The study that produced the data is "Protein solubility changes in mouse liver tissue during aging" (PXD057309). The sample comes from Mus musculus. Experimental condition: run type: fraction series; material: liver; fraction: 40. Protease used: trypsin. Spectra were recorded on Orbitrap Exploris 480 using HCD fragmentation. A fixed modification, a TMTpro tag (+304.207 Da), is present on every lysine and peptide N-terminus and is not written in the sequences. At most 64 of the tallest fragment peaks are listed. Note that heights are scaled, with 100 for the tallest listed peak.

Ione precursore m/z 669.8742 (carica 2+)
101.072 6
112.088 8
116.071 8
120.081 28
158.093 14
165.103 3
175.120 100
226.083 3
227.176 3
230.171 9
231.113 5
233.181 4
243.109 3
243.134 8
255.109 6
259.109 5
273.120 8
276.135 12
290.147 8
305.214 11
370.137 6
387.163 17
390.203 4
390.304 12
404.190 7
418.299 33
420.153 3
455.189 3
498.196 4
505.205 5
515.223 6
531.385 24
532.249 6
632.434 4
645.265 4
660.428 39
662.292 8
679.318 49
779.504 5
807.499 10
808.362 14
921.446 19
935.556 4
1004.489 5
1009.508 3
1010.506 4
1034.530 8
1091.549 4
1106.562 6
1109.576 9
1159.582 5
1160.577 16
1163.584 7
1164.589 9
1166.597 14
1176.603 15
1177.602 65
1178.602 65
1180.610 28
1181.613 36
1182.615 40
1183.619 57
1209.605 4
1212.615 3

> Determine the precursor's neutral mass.
Mass (neutral) 1337.734 Da, computed as (m/z − 1.00728) × 2.

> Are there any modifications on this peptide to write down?
No modification to report.

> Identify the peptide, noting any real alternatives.
LLEFQNDR - very high

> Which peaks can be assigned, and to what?
101.072: Imm-Q; 112.088: Imm-R-NH3; 120.081: Imm-F; 158.093: y1-NH3; 175.120: y1; 243.109: QN internal; 243.134: LE internal; 273.120: y2-NH3; 276.135: FQ internal; 290.147: y2; 305.214: cleaved tag; 387.163: y3-NH3; 390.203: LEF internal; 390.304: a1; 404.190: y3; 418.299: b1; 505.205: FQND internal; 515.223: y4-NH3; 531.385: b2; 532.249: y4; 632.434: a3; 660.428: b3; 662.292: y5-NH3; 679.318: y5; 779.504: a4; 807.499: b4; 808.362: y6; 921.446: y7; 935.556: b5

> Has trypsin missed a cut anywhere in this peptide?
The peptide contains none.

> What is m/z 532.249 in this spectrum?
The peak at m/z 532.249 belongs to y4, i.e. the last 4 residues (QNDR), charge 1+.

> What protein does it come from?
Ferritin light chain 1 (Ftl1, P29391), residues 66 to 73 (not unique: other genes encoding it, 4).